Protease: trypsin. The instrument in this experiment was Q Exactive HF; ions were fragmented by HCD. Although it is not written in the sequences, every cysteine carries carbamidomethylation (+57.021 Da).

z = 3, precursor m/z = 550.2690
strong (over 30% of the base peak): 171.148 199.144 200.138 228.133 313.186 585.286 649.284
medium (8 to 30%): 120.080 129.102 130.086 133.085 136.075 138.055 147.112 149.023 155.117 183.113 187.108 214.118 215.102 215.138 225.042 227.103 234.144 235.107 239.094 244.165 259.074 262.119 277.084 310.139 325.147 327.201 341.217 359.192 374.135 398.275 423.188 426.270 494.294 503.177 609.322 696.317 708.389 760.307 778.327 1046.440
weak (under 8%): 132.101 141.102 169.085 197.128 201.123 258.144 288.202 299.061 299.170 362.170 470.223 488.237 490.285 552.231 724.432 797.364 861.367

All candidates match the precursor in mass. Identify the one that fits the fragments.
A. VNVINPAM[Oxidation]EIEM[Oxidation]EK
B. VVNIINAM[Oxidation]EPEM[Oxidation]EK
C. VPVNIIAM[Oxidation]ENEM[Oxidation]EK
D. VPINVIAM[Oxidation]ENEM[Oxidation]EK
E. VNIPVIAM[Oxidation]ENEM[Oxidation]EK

Select B (VVNIINAM[Oxidation]EPEM[Oxidation]EK).

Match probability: 99%
Identified fragments: 129.102 y1-H2O; 130.086 y1-NH3; 147.112 y1; 171.148 a2; 199.144 b2; 258.144 y2-H2O; 299.170 INA internal; 313.186 b3; 325.147 y5^2+; 327.201 VNI internal; 341.217 NII internal; 359.192 y3-CH4SO; 374.135 M[Oxidation]EP internal; 398.275 a4; 423.188 y3; 426.270 b4; 488.237 y4-CH4SO; 503.177 M[Oxidation]EPE internal; 552.231 y4; 585.286 y5-CH4SO; 649.284 y5; 724.432 b7; 778.327 y6; 861.367 y7-CH4SO; 1046.440 y9-CH4SO